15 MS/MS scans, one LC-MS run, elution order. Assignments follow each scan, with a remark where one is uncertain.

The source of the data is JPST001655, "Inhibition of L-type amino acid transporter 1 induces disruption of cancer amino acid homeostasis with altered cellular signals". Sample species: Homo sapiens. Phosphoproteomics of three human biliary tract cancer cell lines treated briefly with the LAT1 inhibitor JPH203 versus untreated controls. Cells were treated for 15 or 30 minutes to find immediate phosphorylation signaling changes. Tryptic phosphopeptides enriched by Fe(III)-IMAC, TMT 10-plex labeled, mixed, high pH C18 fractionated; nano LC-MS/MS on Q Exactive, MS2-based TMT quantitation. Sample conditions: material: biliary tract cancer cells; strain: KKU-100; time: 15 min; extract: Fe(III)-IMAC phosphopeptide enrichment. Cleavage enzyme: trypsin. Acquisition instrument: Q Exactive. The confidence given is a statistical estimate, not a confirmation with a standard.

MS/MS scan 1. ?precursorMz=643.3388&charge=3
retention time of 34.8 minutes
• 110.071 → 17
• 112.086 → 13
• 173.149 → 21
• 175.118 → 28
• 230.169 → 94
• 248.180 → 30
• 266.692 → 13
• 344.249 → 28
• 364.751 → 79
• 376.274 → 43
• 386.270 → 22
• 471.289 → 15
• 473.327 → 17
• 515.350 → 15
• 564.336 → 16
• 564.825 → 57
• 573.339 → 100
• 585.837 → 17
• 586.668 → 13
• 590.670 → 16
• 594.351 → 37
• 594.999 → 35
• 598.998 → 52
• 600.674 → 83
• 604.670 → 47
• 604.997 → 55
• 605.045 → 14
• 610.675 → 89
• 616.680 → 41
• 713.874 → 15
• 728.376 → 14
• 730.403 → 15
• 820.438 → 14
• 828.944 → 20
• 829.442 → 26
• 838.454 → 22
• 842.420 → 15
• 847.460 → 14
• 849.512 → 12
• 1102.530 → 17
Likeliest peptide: (+229.16)-RNTEESSS(+79.97)PVRK(+229.16)
Conf.: 75%
Could also be: (+229.16)-RNTEES(+79.97)SSPVRK(+229.16) (prob. 5%); (+229.16)-RNTEESS(+79.97)SPVRK(+229.16) (prob. 5%)
Positional isomers that this scan does not fully resolve.
Peak labels (first sequence): 112.086 immonium R-NH3 | 230.169 tag ion | 266.692 y2++ | 364.751 y4++ | 376.274 y1 | 386.270 b1 | 515.350 y2-NH3 | 610.675 p-H3PO4+++ | 730.403 b4 | 842.420 b5-NH3 | 1102.530 b8-H3PO4

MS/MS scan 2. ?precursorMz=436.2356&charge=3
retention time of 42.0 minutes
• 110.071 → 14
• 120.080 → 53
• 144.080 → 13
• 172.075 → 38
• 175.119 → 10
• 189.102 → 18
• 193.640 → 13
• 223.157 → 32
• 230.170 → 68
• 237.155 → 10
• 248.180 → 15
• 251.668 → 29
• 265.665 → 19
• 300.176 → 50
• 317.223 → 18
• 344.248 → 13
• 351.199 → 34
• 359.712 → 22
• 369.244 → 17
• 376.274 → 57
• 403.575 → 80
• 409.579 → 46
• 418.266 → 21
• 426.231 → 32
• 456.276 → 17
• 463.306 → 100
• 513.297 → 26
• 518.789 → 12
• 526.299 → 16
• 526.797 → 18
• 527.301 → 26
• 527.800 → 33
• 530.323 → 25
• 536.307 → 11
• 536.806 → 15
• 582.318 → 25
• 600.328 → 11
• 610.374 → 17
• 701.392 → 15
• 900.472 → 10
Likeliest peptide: (+229.16)-RSGS(+79.97)FSK(+229.16)
Conf.: 98%
Peak labels: 120.080 immonium F | 193.640 b1++ | 230.170 tag ion | 237.155 b2++ | 265.665 b3++ | 300.176 b4-H3PO4++ | 376.274 y1 | 403.575 p-H3PO4+++ | 456.276 b2-NH3 | 463.306 y2 | 513.297 b3-NH3 | 530.323 b3 | 610.374 y3

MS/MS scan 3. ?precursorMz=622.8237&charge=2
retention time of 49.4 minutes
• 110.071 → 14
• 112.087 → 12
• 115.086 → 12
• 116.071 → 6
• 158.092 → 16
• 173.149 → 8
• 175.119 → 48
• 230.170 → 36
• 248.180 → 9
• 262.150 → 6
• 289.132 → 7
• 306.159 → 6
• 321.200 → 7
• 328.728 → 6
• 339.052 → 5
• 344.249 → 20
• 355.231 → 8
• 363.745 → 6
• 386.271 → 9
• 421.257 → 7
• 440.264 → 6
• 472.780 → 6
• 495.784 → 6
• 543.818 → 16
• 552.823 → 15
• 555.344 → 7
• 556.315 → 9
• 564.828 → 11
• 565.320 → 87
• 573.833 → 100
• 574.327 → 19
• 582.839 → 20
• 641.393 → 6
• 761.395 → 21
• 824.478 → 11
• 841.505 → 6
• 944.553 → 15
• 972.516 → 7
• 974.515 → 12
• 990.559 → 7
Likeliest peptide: (+229.16)-RSVS(+79.97)LSMR
Conf.: 65%
Could also be: (+229.16)-RT(+79.97)ATLSMR (prob. 15%); (+229.16)-RS(+79.97)VSLSMR (prob. 10%); (+229.16)-RSVSLS(+79.97)MR (prob. 5%)
Peak labels (first sequence): 112.087 immonium R-NH3 | 158.092 y1-NH3 | 175.119 y1 | 230.170 tag ion | 289.132 y2-NH3 | 306.159 y2 | 321.200 b4-H3PO4++ | 386.271 b1 | 421.257 b6-H3PO4++ | 555.344 b3-NH3 | 573.833 p-H3PO4++ | 641.393 b4-H3PO4 | 761.395 y7-H3PO4 | 841.505 b6-H3PO4

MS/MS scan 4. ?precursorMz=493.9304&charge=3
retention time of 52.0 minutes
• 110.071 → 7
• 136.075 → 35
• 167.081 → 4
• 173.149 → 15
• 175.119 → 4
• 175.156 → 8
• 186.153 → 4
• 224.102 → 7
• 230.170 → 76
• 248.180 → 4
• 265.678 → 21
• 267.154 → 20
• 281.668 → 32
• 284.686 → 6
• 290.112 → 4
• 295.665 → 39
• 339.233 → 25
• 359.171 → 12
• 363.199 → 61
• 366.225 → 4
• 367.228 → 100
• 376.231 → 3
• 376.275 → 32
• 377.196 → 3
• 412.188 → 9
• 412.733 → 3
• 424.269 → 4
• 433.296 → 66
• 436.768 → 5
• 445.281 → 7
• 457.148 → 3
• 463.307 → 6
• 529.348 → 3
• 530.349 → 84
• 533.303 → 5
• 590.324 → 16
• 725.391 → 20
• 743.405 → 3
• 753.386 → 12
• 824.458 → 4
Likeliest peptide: (+229.16)-HPS(+79.97)GYVPGK(+229.16)
Conf.: 99%
Peak labels: 110.071 immonium H | 136.075 immonium Y | 230.170 tag ion | 265.678 y3++ | 267.154 b3-H3PO4++ | 295.665 b4-H3PO4++ | 339.233 a1 | 367.228 b1 | 376.275 y1 | 377.196 b5-H3PO4++ | 433.296 y2 | 530.349 y3 | 533.303 b3-H3PO4 | 590.324 b4-H3PO4 | 753.386 b5-H3PO4

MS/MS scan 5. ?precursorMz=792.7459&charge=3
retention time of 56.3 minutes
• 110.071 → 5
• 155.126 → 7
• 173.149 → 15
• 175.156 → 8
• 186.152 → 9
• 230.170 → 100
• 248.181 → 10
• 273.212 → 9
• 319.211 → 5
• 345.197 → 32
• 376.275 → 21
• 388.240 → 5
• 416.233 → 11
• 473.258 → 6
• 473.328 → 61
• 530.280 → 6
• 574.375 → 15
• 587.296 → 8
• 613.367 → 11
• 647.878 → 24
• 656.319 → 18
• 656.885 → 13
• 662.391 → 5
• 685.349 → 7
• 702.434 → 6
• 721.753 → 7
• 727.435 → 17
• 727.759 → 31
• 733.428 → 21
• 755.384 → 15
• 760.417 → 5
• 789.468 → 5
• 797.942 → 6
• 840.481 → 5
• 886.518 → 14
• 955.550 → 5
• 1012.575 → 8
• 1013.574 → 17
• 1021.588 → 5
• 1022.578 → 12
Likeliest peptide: (+229.16)-DAGGGS(+79.97)VLK(+229.16)S(+79.97)PSQTPK(+229.16)
Conf.: 98%
Peak labels: 230.170 tag ion | 345.197 b1 | 376.275 y1 | 388.240 a2 | 416.233 b2 | 473.258 b3 | 473.328 y2 | 530.280 b4 | 574.375 y3 | 587.296 b5 | 613.367 b9-H3PO4++ | 656.319 b6-H3PO4 | 702.434 y4 | 755.384 b7-H3PO4 | 789.468 y5 | 886.518 y6

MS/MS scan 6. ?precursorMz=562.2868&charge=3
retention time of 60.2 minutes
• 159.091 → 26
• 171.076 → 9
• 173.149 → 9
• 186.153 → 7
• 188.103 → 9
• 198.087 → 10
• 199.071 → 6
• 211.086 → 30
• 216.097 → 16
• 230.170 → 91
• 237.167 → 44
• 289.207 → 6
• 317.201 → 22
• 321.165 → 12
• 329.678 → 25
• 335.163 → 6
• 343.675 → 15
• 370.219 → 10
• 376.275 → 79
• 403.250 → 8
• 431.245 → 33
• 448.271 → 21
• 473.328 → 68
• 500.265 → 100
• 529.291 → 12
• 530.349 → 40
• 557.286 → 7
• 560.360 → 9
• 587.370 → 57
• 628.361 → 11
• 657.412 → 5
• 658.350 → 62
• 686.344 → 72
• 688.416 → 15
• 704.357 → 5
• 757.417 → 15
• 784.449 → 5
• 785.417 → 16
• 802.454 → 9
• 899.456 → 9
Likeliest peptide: (+229.16)-SNS(+79.97)WVNTGGPK(+229.16)
Conf.: 99%
Peak labels: 159.091 immonium W | 188.103 int. NT-CO | 198.087 int. NT-H2O | 216.097 int. NT | 230.170 tag ion | 237.167 y2++ | 289.207 a1 | 317.201 b1 | 376.275 y1 | 403.250 a2 | 431.245 b2 | 473.328 y2 | 500.265 b3-H3PO4 | 530.349 y3 | 587.370 y4 | 686.344 b4-H3PO4 | 688.416 y5 | 784.449 y6-H2O | 785.417 b5-H3PO4 | 802.454 y6 | 899.456 b6-H3PO4

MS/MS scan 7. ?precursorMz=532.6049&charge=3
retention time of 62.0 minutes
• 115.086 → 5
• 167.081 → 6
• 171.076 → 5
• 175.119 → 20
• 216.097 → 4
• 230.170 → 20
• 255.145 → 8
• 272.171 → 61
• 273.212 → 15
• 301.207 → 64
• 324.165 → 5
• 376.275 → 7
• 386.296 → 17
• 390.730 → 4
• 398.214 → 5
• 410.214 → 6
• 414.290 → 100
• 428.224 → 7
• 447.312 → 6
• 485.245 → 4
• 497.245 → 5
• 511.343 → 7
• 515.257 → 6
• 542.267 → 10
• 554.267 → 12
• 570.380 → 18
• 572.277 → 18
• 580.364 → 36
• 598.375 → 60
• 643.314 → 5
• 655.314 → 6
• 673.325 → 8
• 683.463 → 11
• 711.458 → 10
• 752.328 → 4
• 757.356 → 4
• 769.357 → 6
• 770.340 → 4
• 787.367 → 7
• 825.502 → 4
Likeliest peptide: (+229.16)-ALPSLNTGSSS(+79.97)PR
Conf.: 90%
Could also be: (+229.16)-ALPSLNTGSS(+79.97)SPR (prob. 5%)
Positional isomers that this scan does not fully resolve.
Peak labels (first sequence): 175.119 y1 | 216.097 int. NT | 230.170 tag ion | 255.145 y2-NH3 | 272.171 y2 | 273.212 a1 | 301.207 b1 | 386.296 a2 | 414.290 b2 | 428.224 y4-H3PO4 | 511.343 b3 | 515.257 y5-H3PO4 | 570.380 a4 | 572.277 y6-H3PO4 | 580.364 b4-H2O | 598.375 b4 | 673.325 y7-H3PO4 | 683.463 a5 | 711.458 b5 | 787.367 y8-H3PO4 | 825.502 b6

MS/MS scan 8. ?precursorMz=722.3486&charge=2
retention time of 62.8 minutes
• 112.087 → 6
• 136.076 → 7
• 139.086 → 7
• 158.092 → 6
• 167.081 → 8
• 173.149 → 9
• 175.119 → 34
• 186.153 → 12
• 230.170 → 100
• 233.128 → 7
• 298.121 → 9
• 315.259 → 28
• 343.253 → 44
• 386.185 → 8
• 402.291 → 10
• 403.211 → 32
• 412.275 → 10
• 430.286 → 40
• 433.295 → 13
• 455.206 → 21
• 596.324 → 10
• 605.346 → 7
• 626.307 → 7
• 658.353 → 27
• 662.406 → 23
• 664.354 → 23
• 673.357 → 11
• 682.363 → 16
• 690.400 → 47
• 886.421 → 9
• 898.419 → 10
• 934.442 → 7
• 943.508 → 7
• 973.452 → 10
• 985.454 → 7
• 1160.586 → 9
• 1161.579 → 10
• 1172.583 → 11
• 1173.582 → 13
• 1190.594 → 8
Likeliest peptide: (+229.16)-LSPYPSS(+79.97)PMR
Conf.: 85%
Could also be: (+229.16)-LSPYPS(+79.97)SPMR (prob. 15%)
Positional isomers that this scan does not fully resolve.
Peak labels (first sequence): 112.087 immonium R-NH3 | 136.076 immonium Y | 158.092 y1-NH3 | 175.119 y1 | 230.170 tag ion | 315.259 a1 | 343.253 b1 | 386.185 y3-NH3 | 402.291 a2 | 403.211 y3 | 412.275 b2-H2O | 430.286 b2 | 662.406 a4 | 673.357 p-H3PO4++ | 690.400 b4 | 943.508 b7-H3PO4

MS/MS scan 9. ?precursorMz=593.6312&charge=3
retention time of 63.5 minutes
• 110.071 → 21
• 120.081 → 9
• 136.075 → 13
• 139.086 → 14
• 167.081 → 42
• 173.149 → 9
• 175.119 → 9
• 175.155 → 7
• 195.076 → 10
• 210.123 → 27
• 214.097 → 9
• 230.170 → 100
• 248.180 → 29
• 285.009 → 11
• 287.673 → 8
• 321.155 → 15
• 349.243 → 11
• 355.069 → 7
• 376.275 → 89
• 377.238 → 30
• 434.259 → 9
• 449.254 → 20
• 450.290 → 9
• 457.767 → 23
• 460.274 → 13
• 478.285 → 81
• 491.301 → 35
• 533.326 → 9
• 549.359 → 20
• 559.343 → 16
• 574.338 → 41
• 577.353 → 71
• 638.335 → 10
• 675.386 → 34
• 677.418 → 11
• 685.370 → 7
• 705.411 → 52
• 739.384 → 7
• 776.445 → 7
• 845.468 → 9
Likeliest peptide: (+229.16)-FTVQAS(+79.97)PTM(+15.99)DK(+229.16)
Conf.: 98%
Peak labels: 120.081 immonium F | 230.170 tag ion | 349.243 a1 | 376.275 y1 | 377.238 b1 | 450.290 a2 | 460.274 b2-H2O | 478.285 b2 | 491.301 y2 | 549.359 a3 | 559.343 b3-H2O | 574.338 y3-CH4SO | 577.353 b3 | 638.335 y3 | 675.386 y4-CH4SO | 677.418 a4 | 705.411 b4 | 739.384 y4 | 776.445 b5 | 845.468 b6-H3PO4

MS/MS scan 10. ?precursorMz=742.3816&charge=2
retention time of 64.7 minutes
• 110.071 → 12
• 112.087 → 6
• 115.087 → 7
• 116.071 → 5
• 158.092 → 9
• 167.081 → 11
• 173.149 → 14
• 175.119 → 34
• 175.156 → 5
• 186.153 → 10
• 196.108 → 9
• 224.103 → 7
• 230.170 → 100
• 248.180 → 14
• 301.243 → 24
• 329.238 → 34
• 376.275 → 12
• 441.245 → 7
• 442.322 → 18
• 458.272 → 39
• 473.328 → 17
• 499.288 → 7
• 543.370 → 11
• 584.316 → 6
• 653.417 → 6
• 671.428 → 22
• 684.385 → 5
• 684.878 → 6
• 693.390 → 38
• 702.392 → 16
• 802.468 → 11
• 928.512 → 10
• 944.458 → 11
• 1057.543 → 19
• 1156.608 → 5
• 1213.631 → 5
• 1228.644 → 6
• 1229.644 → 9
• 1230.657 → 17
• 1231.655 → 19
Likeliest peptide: (+229.16)-VLTQMGS(+79.97)PSVR
Conf.: 99%
Peak labels: 112.087 immonium R-NH3 | 158.092 y1-NH3 | 175.119 y1 | 230.170 tag ion | 301.243 a1 | 329.238 b1 | 441.245 y4-NH3 | 442.322 b2 | 458.272 y4 | 543.370 b3 | 584.316 y6-H3PO4 | 653.417 b4-H2O | 671.428 b4 | 693.390 p-H3PO4++ | 802.468 b5 | 928.512 b7-H3PO4 | 944.458 y9-H3PO4 | 1057.543 y10-H3PO4

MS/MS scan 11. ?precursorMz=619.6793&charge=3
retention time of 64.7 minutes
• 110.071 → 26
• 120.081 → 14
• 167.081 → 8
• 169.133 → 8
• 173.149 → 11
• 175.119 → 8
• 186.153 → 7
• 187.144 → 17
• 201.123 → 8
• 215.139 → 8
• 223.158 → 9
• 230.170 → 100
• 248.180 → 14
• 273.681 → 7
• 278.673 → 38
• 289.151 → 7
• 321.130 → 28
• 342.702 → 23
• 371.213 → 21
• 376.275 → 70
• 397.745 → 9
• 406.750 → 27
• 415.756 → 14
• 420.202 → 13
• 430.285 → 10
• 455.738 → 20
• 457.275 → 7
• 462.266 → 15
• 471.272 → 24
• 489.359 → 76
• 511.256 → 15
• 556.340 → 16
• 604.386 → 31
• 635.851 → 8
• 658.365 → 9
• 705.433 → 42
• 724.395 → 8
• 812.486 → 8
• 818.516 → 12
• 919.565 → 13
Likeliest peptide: (+229.16)-RST(+79.97)QGVTLTDLK(+229.16)
Conf.: 80%
Could also be: (+229.16)-RS(+79.97)TQGVTLTDLK(+229.16) (prob. 20%)
Positional isomers that this scan does not fully resolve.
Peak labels (first sequence): 187.144 int. TL-CO | 201.123 int. VT | 215.139 int. TL | 230.170 tag ion | 278.673 b3-H3PO4++ | 342.702 b4-H3PO4++ | 371.213 b5-H3PO4++ | 376.275 y1 | 420.202 b5++ | 471.272 b7-H3PO4++ | 489.359 y2 | 511.256 b7-H2O++ | 556.340 b3-H3PO4 | 604.386 y3 | 635.851 b10-H3PO4++ | 705.433 y4 | 818.516 y5 | 919.565 y6

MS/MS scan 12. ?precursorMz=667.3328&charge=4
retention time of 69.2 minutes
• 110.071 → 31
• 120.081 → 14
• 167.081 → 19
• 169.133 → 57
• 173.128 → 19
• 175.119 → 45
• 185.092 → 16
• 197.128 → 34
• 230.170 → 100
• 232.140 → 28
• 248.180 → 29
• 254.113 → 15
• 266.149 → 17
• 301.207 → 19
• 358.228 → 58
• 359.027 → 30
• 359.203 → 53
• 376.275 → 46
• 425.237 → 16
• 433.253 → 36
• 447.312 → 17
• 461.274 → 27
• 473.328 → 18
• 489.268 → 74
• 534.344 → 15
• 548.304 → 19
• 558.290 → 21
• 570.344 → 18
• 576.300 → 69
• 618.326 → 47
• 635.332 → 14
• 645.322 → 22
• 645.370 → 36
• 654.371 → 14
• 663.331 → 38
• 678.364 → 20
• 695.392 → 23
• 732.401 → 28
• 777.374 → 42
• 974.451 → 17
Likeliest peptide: (+229.16)-AGMSSNQSISSPVLDAVPRT(+79.97)PSR
Conf.: 98%
Peak labels: 167.081 int. SP-H2O | 169.133 int. PV-CO | 175.119 y1 | 185.092 int. SP | 197.128 int. PV | 230.170 tag ion | 301.207 b1 | 358.228 b2 | 359.203 y3 | 425.237 int. PVLD | 433.253 y8-H3PO4++ | 461.274 a3 | 489.268 b3 | 548.304 a4 | 558.290 b4-H2O | 576.300 b4 | 635.332 a5 | 645.322 b5-H2O | 645.370 y12-H3PO4++ | 663.331 b5 | 695.392 y6-H3PO4 | 732.401 y14-H3PO4++ | 777.374 b6 | 974.451 b8-H2O

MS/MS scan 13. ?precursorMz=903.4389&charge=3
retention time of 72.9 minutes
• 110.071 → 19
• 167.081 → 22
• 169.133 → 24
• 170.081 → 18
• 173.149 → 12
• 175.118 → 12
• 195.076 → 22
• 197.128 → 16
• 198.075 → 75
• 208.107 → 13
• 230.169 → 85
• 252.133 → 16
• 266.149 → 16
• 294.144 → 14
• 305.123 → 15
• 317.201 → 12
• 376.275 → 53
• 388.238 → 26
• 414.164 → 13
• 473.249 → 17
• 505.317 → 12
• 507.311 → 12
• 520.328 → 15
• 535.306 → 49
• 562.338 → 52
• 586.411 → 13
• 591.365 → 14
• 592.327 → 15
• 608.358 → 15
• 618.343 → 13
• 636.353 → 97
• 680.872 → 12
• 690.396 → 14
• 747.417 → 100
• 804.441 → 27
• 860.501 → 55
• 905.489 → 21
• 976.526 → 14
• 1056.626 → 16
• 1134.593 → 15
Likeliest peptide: (+229.16)-SAFTPATATGSS(+79.97)PS(+79.97)PVLGQGEK(+229.16)
Conf.: 70%
Could also be: (+229.16)-SAFTPATATGS(+79.97)SPS(+79.97)PVLGQGEK(+229.16) (prob. 10%); (+229.16)-SAFTPATATGS(+79.97)S(+79.97)PSPVLGQGEK(+229.16) (prob. 10%)
Positional isomers that this scan does not fully resolve.
Peak labels (first sequence): 169.133 int. PV-CO | 197.128 int. PV | 230.169 tag ion | 317.201 b1 | 376.275 y1 | 388.238 b2 | 505.317 y2 | 507.311 a3 | 535.306 b3 | 562.338 y3 | 608.358 a4 | 618.343 b4-H2O | 636.353 b4 | 690.396 y4 | 747.417 y5 | 804.441 b6 | 860.501 y6 | 905.489 b7 | 976.526 b8 | 1056.626 y8 | 1134.593 b10

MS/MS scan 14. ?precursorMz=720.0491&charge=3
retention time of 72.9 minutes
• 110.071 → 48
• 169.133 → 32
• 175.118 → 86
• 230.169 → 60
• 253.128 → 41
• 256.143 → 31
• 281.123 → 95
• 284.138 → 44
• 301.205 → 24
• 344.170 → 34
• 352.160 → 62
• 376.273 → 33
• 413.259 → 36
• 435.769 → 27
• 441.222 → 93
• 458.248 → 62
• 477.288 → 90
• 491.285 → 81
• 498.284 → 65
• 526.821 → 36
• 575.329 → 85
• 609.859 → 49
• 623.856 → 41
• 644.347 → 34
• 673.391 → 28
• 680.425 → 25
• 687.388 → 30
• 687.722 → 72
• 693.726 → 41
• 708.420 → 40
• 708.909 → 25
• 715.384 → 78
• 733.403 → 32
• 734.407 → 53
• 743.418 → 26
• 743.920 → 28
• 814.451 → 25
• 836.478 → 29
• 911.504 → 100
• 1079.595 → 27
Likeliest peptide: (+229.16)-ERPLQQVS(+79.97)PVASVPWR
Conf.: 90%
Peak labels: 175.118 y1 | 230.169 tag ion | 256.143 int. PW-CO | 284.138 int. PW | 344.170 y2-NH3 | 441.222 y3-NH3 | 458.248 y3 | 491.285 b6++ | 498.284 b2-NH3 | 575.329 b8-H3PO4++ | 623.856 b9-H3PO4++ | 644.347 y5 | 673.391 b10-H3PO4++ | 687.388 p-H3PO4+++ | 687.722 p-H3PO4+++ isotope | 708.420 b4-NH3 | 708.909 b11-H3PO4++ | 715.384 y6 | 814.451 y7 | 836.478 b5-NH3 | 911.504 y8 | 1079.595 y10-H3PO4

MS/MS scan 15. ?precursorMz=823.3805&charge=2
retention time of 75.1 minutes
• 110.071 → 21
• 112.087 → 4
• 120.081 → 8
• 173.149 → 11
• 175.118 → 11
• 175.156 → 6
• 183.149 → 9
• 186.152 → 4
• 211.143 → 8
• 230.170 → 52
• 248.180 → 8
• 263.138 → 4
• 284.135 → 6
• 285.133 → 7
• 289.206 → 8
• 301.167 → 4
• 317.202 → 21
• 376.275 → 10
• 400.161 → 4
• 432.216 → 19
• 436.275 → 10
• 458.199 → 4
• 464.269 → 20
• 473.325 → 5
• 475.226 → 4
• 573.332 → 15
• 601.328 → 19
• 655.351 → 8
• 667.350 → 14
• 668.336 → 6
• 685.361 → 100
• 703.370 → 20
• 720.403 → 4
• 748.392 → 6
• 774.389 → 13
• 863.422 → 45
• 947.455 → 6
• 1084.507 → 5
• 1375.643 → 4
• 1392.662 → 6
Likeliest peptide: (+229.16)-SFHFDPLSS(+79.97)GSR
Conf.: 35%
Could also be: (+229.16)-SFHFDPLS(+79.97)SGSR (prob. 30%); (+229.16)-SFHFDPLSSGS(+79.97)R (prob. 30%)
Positional isomers that this scan does not fully resolve.
Peak labels (first sequence): 110.071 immonium H | 112.087 immonium R-NH3 | 120.081 immonium F | 175.118 y1 | 183.149 int. PL-CO | 211.143 int. PL | 230.170 tag ion | 285.133 int. FH | 289.206 a1 | 317.202 b1 | 400.161 int. HFD | 436.275 a2 | 464.269 b2 | 475.226 y5-H3PO4 | 573.332 a3 | 601.328 b3 | 685.361 y7-H3PO4 | 720.403 a4 | 748.392 b4 | 774.389 p-H3PO4++ | 863.422 b5 | 947.455 y9-H3PO4 | 1084.507 y10-H3PO4